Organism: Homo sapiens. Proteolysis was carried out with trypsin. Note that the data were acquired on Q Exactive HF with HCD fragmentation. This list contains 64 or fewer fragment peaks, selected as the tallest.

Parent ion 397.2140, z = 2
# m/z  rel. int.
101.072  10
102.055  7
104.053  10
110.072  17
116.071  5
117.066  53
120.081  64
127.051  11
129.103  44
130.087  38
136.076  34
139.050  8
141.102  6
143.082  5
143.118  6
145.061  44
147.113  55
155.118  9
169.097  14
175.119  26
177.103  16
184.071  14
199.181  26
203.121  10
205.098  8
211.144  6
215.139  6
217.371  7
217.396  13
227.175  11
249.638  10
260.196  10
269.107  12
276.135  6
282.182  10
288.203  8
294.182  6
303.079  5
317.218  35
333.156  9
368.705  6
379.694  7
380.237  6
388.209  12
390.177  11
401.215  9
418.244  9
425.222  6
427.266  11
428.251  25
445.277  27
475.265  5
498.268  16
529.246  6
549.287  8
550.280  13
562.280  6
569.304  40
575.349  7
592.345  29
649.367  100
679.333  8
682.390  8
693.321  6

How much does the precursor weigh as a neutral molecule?
792.413 Da, obtained as 2 × (m/z − 1.00728).

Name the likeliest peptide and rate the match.
GSGFQGLK (prob. 0.99)

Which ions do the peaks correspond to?
101.072 → immonium Q
117.066 → a2
120.081 → immonium F
127.051 → b2-18
129.103 → y1-18
130.087 → y1-17
145.061 → b2
147.113 → y1
177.103 → GF-28 internal
184.071 → b3-18
205.098 → GF internal
260.196 → y2
276.135 → FQ internal
317.218 → y3
333.156 → GFQ internal
368.705 → y7^2
388.209 → precursor-18^2
390.177 → GFQG internal
427.266 → y4-18
428.251 → y4-17
445.277 → y4
592.345 → y5
649.367 → y6

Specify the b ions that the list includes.
b2.

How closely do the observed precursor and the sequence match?
With a calculated m/z of 397.2138, the error comes to +0.6 ppm.

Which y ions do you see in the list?
y1, y2, y3, y4, y5, y6 and y7.